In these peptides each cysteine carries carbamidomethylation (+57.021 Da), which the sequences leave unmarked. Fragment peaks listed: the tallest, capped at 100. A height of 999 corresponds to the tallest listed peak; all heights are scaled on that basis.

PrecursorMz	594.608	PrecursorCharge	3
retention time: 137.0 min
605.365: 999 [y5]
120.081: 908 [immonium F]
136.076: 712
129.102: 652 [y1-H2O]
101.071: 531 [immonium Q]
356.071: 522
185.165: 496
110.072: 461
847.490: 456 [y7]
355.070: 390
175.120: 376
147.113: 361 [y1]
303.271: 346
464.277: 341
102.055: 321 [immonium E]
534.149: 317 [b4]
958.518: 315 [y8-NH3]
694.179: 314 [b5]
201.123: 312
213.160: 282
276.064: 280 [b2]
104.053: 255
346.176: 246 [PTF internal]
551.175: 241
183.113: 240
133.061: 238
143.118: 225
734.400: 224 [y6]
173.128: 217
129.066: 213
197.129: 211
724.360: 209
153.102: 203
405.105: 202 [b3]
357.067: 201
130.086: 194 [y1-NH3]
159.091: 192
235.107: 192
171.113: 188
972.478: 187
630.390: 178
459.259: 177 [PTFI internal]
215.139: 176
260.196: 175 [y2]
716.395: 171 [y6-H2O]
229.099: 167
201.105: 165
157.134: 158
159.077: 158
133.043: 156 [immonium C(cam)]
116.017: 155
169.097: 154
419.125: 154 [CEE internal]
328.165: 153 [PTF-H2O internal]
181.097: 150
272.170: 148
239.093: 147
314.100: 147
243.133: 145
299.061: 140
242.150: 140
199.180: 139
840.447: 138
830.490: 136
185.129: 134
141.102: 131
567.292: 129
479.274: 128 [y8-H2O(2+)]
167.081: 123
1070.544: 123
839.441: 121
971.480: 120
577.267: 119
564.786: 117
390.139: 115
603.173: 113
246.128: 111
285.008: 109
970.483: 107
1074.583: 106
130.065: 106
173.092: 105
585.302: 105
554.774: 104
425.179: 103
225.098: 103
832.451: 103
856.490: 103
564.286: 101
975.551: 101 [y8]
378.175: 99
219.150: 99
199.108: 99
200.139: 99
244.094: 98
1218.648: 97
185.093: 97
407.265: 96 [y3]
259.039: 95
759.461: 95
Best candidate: DCEECIQLEPTFIK (99%)
PTMs: only the fixed ones
Elemental formula: C76H120N18O27S2
Backbone bonds with an ion: 11 of 13
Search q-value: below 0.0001
Taxon: Homo sapiens
Precursor neutral mass: 1780.802 Da
Order not shown by the fragments: D1-C2, P10-T11

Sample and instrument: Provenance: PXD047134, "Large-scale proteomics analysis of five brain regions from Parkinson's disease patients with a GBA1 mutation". This sample is of Homo sapiens origin. Experimental condition: material: brain tissue; clinical group: control. Digestion was done with trypsin. Tandem mass spectra were obtained on Q Exactive HF by means of HCD fragmentation.